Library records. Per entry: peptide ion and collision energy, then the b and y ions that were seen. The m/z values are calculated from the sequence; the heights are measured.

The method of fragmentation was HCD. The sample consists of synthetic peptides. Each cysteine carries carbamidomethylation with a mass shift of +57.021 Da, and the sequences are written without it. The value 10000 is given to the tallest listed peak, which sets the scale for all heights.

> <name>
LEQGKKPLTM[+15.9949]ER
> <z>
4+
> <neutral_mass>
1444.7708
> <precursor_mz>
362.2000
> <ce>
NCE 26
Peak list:
pic 175.119 / 1128 "y1"
pic 243.134 / 746 "b2"
pic 276.626 / 662 "y4++"
pic 304.162 / 1268 "y2"
pic 381.694 / 1531 "y6++"
pic 401.889 / 579 "y10+++"
pic 444.903 / 10000 "y11+++"
pic 445.742 / 741 "y7++"
pic 451.197 / 1538 "y3"
pic 509.789 / 548 "y8++"
pic 538.300 / 3455 "y9++"
pic 552.245 / 2188 "y4"
pic 762.381 / 1702 "y6"
$$$$

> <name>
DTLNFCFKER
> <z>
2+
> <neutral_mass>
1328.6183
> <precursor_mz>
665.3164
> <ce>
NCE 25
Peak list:
pic 175.119 / 2336 "y1"
pic 217.082 / 4172 "b2"
pic 304.162 / 2644 "y2"
pic 330.166 / 1284 "b3"
pic 432.257 / 1621 "y3"
pic 443.716 / 814 "y6++"
pic 444.209 / 2198 "b4"
pic 500.737 / 5972 "y7++"
pic 557.279 / 10000 "y8++"
pic 579.325 / 2224 "y4"
pic 591.277 / 1882 "b5"
pic 607.803 / 8472 "y9++"
pic 739.356 / 6792 "y5"
pic 751.308 / 327 "b6"
pic 886.424 / 7202 "y6"
pic 898.376 / 210 "b7"
pic 1000.467 / 8906 "y7"
pic 1026.471 / 240 "b8"
pic 1113.551 / 1903 "y8"
pic 1155.514 / 1462 "b9"
$$$$

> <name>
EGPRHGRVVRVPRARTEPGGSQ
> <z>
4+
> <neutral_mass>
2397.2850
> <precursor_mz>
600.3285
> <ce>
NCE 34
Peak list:
pic 147.076 / 10000 "y1"
pic 212.107 / 731 "b6+++"
pic 234.108 / 3523 "y2"
pic 395.707 / 3269 "b7++"
pic 445.204 / 7485 "y5"
pic 499.627 / 1239 "b13+++"
pic 578.297 / 1693 "y11++"
pic 652.037 / 1880 "b17+++"
pic 653.696 / 2373 "y18+++"
pic 722.402 / 4753 "b20+++"
pic 751.413 / 1345 "b21+++"
pic 804.950 / 1655 "y15++"
pic 902.433 / 1045 "y9"
$$$$

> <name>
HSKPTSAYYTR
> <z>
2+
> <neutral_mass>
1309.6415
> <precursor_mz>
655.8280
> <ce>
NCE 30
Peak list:
pic 175.119 / 617 "y1"
pic 225.098 / 5898 "b2"
pic 353.193 / 652 "b3"
pic 479.735 / 588 "y8++"
pic 543.783 / 2024 "y9++"
pic 587.299 / 554 "y10++"
pic 602.293 / 363 "y4"
pic 958.463 / 10000 "y8"
pic 1086.558 / 3323 "y9"
pic 1173.590 / 2625 "y10"
$$$$

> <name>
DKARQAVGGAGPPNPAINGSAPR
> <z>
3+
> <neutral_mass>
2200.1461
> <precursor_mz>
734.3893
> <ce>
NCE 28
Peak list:
pic 175.119 / 7769 "y1"
pic 272.172 / 358 "y2"
pic 343.209 / 367 "y3"
pic 441.743 / 2378 "y9++"
pic 442.241 / 1136 "b9++"
pic 477.759 / 724 "b10++"
pic 487.262 / 687 "y5"
pic 506.270 / 3391 "b11++"
pic 547.291 / 587 "y11++"
pic 554.797 / 2979 "b12++"
pic 595.817 / 10000 "y12++"
pic 601.305 / 3330 "y6"
pic 603.323 / 1143 "b13++"
pic 624.328 / 1454 "y13++"
pic 660.344 / 4187 "b14++"
pic 708.871 / 625 "b15++"
pic 714.389 / 3215 "y7"
pic 716.868 / 660 "y16++"
pic 744.389 / 2905 "b16++"
pic 766.402 / 487 "y17++"
pic 769.432 / 1160 "b7"
pic 785.426 / 955 "y8"
pic 800.931 / 4253 "b17++"
pic 801.921 / 2229 "y18++"
pic 882.479 / 7891 "y9"
pic 883.474 / 2551 "b9"
pic 886.464 / 646 "b19++"
pic 954.512 / 2252 "b10"
pic 965.498 / 1927 "b21++"
pic 979.519 / 859 "y21++"
pic 996.522 / 985 "y10"
pic 1011.533 / 6250 "b11"
pic 1014.024 / 599 "b22++"
pic 1093.575 / 4463 "y11"
pic 1190.628 / 914 "y12"
pic 1319.682 / 535 "b14"
$$$$

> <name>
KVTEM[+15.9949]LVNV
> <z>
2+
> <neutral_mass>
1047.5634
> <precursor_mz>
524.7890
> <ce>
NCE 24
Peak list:
pic 118.086 / 1613 "y1"
pic 228.171 / 335 "b2"
pic 232.129 / 8765 "y2"
pic 303.152 / 329 "b5++"
pic 329.218 / 383 "b3"
pic 331.198 / 535 "y3"
pic 359.694 / 1087 "b6++"
pic 409.228 / 2332 "b7++"
pic 444.282 / 98 "y4"
pic 458.261 / 399 "b4"
pic 466.250 / 1312 "b8++"
pic 591.317 / 213 "y5"
pic 605.296 / 1512 "b5"
pic 718.380 / 4534 "b6"
pic 720.360 / 94 "y6"
pic 817.449 / 10000 "b7"
pic 821.407 / 96 "y7"
pic 931.492 / 3108 "b8"
$$$$